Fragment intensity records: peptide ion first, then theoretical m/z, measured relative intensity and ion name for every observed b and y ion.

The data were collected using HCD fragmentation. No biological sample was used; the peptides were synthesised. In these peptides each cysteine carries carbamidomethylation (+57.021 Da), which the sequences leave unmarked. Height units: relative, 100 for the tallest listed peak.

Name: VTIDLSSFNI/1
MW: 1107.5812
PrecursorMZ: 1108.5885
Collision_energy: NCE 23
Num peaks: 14
246.145 9 y2
393.213 8 y3
429.234 34 b4
480.245 14 y4
542.318 52 b5
567.277 49 y5
629.350 42 b6
680.361 69 y6
716.383 29 b7
795.388 26 y7
863.451 83 b8
908.472 22 y8
977.494 100 b9
1009.520 3 y9

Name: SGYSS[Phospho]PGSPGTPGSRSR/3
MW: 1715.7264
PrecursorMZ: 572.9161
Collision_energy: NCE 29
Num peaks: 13
145.061 4 b2
308.124 14 b3
330.183 5 y6²⁺
395.156 3 b4
457.744 33 y9²⁺
501.260 11 y10²⁺
529.771 16 y11²⁺
578.297 100 y12²⁺
659.358 3 y6
661.796 7 y13²⁺
705.312 12 y14²⁺
786.844 3 y15²⁺
815.354 1 y16²⁺

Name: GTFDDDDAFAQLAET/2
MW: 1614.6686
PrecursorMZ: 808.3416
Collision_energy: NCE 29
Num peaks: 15
120.066 73 y1
159.076 42 b2
249.108 73 y2
320.145 24 y3
421.172 27 b4
433.229 30 y4
536.199 27 b5
561.288 27 y5
632.325 18 y6
651.226 24 b6
837.290 48 b8
984.358 64 b9
1055.395 27 b10
1183.454 100 b11
1296.538 18 b12

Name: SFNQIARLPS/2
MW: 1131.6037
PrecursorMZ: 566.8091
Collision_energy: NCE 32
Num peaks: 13
203.103 54 y2
235.108 24 b2
316.187 6 y3
349.151 8 b3
409.219 4 b7²⁺
472.288 21 y4
477.209 16 b4
543.325 100 y5
656.409 69 y6
784.468 28 y7
817.432 28 b7
898.510 50 y8
930.516 24 b8

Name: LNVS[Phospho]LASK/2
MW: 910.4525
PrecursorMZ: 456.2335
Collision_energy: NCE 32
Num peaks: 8
147.113 96 y1
228.134 100 b2
234.145 68 y2
305.182 50 y3
399.691 15 y7²⁺
418.266 37 y4
585.264 27 y5
798.376 29 y7

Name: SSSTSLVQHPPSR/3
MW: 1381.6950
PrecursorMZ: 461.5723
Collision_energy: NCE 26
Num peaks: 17
175.071 30 b2
175.119 2 y1
228.632 8 y4²⁺
297.161 3 y5²⁺
359.204 4 y3
361.191 4 y6²⁺
410.725 15 y7²⁺
456.257 53 y4
467.267 16 y8²⁺
510.783 47 y9²⁺
561.307 35 y10²⁺
593.315 17 y5
604.823 100 y11²⁺
648.339 15 y12²⁺
721.374 12 y6
820.442 6 y7
933.526 1 y8

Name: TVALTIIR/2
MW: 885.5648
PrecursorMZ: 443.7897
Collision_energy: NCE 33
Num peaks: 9
175.119 13 y1
201.123 23 b2
272.160 7 b3
288.203 3 y2
401.287 4 y3
502.335 18 y4
615.419 17 y5
686.456 100 y6
785.524 2 y7

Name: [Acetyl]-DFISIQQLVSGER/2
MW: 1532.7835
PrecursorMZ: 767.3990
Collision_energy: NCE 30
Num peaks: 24
175.119 11 y1
304.162 4 y2
305.113 62 b2
361.183 29 y3
418.197 39 b3
448.215 72 y4
458.746 3 y8²⁺
505.229 24 b4
515.288 2 y9²⁺
547.283 38 y5
558.804 2 y10²⁺
615.346 5 y11²⁺
618.313 9 b5
660.367 28 y6
688.880 2 y12²⁺
746.372 3 b6
788.426 41 y7
874.430 12 b7
916.485 83 y8
987.515 16 b8
1029.569 27 y9
1086.583 2 b9
1116.601 100 y10
1229.685 5 y11